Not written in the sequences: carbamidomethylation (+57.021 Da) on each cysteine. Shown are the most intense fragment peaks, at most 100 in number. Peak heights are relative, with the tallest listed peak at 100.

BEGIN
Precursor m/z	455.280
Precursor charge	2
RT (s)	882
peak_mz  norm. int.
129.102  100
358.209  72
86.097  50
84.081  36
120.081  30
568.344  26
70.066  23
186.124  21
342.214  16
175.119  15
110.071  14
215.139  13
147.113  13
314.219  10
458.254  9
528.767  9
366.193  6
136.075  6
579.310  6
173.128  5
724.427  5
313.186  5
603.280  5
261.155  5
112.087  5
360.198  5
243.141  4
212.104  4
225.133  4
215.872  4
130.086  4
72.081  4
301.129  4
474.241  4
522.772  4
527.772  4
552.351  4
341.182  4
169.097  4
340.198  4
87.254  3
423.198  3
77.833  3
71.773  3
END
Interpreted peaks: 70.066 [P immonium], 72.081 [V immonium], 84.081 [K-NH3 immonium], 86.097 [L/I immonium], 129.102 [y1-H2O], 130.086 [y1-NH3], 147.113 [y1], 169.097 [b2-NH3], 186.124 [b2], 212.104 [PN internal], 225.133 [b3-H2O], 261.155 [y2], 314.219 [a4], 340.198 [y3-H2O], 341.182 [y3-NH3], 342.214 [b4], 358.209 [y3], 552.351 [b6], 568.344 [y5], 724.427 [y7]
What it could be:
1. GKGVPIPNK 99%
Backbone bonds with an ion: 5 of 8; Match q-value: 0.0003; Neutral mass: 908.545 Da; Termini: one end was not made by the enzyme

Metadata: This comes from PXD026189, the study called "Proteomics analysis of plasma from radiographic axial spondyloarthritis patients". The sample analysed here came from Homo sapiens. Conditions of this sample: material: depleted plasma; treatment: adalimumab; clinical group: axial spondyloarthritis, non-responder. The sample was digested using trypsin. Recorded on Q Exactive HF.